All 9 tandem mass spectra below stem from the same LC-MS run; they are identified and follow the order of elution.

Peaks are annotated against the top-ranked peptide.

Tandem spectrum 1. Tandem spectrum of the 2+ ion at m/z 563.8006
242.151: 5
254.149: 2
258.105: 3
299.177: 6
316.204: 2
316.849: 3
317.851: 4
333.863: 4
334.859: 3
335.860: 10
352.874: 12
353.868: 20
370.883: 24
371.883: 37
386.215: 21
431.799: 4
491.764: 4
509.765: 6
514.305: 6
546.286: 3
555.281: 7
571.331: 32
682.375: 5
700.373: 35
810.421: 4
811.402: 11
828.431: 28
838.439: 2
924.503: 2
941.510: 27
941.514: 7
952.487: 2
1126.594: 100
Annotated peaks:
y3 386.215
y4 514.305
y5 571.331
y6 700.373
y7 828.431
y8 941.514
b8 838.439
b9 952.487
y7-H2O 810.421
y7-NH3 811.402
precursor-NH3++ 555.281
precursor 1126.594
Best match: GQLQEGKPNR (confident, 99%)

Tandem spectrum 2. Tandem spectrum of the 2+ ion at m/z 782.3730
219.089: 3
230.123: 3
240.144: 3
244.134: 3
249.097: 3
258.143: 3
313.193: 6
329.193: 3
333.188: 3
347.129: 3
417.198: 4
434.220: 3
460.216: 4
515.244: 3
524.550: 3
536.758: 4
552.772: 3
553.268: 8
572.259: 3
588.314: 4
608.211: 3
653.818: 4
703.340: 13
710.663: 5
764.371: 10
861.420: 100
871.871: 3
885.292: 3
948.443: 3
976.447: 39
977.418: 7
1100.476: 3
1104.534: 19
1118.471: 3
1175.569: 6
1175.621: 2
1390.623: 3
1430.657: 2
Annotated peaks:
y3 333.188
y8 861.420
y9 976.447
y10 1104.534
y10++ 552.772
y11 1175.569
y12++ 653.818
b3 258.143
b5 460.216
b6 588.314
b7 703.340
Best match: LGSMAKDPNSETGTR (probable, 90%)

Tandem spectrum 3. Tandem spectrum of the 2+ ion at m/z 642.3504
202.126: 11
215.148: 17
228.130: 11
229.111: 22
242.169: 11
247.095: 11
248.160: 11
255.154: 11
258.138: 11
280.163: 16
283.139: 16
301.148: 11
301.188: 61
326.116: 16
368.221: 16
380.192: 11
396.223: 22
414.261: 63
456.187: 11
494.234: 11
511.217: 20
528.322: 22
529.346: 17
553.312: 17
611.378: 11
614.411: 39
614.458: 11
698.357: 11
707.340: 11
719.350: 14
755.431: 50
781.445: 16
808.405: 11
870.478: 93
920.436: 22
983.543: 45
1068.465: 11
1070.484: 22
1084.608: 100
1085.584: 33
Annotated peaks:
y5 528.322
y7 755.431
y8 870.478
y9 983.543
y10 1084.608
b3 301.148
b3-H2O 283.139
b4-H2O 396.223
Best match: AQTLDINNPGIK (probable, 90%)

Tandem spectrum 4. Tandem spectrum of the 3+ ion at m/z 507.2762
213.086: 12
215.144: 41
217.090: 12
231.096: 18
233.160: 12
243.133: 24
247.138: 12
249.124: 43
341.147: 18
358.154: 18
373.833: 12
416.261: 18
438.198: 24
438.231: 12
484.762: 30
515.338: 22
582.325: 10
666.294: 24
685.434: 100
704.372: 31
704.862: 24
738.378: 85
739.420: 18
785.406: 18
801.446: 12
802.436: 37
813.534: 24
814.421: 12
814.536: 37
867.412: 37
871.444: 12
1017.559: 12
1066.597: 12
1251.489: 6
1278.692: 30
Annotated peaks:
y3 416.261
y4 515.338
y6 685.434
y7 813.534
b2 243.133
b3 358.154
b8-NH3++ 438.198
Best match: LEDADYKGLVQIR (confident, 99%)

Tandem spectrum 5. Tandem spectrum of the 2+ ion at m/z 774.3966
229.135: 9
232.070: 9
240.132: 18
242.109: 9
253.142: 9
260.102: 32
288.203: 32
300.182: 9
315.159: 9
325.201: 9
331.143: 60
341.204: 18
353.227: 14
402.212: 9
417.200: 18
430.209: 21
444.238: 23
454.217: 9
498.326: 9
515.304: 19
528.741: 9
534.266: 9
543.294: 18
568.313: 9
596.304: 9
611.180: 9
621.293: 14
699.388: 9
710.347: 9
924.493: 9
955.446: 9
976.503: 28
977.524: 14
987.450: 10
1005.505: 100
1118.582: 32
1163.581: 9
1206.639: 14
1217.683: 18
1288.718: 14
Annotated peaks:
y4 534.266
y5 621.293
y9 1005.505
y10 1118.582
b2 260.102
b3 331.143
b4 430.209
b5 543.294
y7-H2O++ 402.212
Best match: VC(cam)AVLPSSLSVQC(cam)K (probable, 90%)

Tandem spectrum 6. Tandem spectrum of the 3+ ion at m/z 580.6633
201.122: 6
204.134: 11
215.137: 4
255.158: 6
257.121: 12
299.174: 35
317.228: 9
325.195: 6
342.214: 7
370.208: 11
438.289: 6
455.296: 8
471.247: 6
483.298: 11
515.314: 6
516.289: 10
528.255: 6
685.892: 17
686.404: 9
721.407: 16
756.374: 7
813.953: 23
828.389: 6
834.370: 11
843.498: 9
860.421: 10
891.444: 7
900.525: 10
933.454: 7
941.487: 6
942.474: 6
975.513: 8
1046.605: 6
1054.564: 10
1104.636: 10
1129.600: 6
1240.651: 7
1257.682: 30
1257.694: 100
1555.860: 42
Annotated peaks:
y2 204.134
y7 843.498
y11 1257.694
y12++ 685.892
y13++ 721.407
y14 1555.860
y15++ 813.953
b3 299.174
b4 370.208
b5 483.298
y11-NH3 1240.651
a4 342.214
a5 455.296
Best match: LANALPGPYRQELLGK (probable, 90%)

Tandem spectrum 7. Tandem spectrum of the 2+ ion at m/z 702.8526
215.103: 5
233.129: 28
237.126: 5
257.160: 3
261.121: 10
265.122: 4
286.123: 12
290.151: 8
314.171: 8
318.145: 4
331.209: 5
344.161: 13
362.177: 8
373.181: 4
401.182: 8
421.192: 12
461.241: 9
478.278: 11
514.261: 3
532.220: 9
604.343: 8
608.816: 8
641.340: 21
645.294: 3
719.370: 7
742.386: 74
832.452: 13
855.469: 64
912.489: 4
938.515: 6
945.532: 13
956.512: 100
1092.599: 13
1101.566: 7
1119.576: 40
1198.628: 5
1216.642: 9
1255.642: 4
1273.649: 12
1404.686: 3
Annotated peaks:
y3 331.209
y4 478.278
y5 641.340
y6 742.386
y7 855.469
y8 956.512
y9 1119.576
y10 1216.642
y10++ 608.816
y11 1273.649
b3 286.123
y2-NH3 257.160
y8-H2O 938.515
y9-H2O 1101.566
y10-H2O 1198.628
y11-H2O 1255.642
b5-H2O 532.220
b6-H2O 645.294
precursor 1404.686
PY-CO internal 233.129
PY internal 261.121
GPY internal 318.145
Best match: MGPYTITYFGVR (confident, 99%)

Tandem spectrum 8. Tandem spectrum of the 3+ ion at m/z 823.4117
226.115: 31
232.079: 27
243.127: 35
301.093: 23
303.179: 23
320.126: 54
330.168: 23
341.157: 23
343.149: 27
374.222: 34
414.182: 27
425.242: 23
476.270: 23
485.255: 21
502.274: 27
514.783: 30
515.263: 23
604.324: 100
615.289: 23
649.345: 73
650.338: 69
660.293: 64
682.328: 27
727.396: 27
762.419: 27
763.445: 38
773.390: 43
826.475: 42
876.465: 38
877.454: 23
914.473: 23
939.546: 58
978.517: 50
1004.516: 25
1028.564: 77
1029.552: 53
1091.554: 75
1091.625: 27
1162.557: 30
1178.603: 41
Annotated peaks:
y2 303.179
y3 374.222
y4 502.274
y5 649.345
y6 762.419
y7 876.465
y8 1004.516
y9 1091.554
y10 1178.603
b2 232.079
b6 660.293
b7 773.390
y4-NH3 485.255
y4-NH3++ 243.127
b3-H2O 301.093
b4-H2O 414.182
GFD internal 320.126
SLE internal 330.168
Best match: AC(cam)SLEVLVGFDVSSQNIFQAQR (confident, 99%)

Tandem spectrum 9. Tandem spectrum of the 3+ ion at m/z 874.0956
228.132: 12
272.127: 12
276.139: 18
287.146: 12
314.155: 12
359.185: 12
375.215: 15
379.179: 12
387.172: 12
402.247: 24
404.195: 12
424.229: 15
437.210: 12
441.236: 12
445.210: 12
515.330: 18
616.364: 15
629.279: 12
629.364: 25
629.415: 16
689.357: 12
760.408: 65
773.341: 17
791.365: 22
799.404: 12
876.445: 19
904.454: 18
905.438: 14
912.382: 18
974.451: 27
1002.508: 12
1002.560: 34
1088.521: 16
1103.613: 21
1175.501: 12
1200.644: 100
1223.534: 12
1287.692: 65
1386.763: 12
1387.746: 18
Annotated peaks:
y3 402.247
y4 515.330
y5 629.364
y6 760.408
y10 1200.644
y11 1287.692
y12 1386.763
b9 974.451
FQQ internal 404.195
PTEL internal 441.236
Best match: VFQQLAGDDMEVSPTELMNILNR (probable, 90%)

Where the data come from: The biological source of the sample is Oncorhynchus mykiss. Protease used: trypsin. Measured on TripleTOF 5600.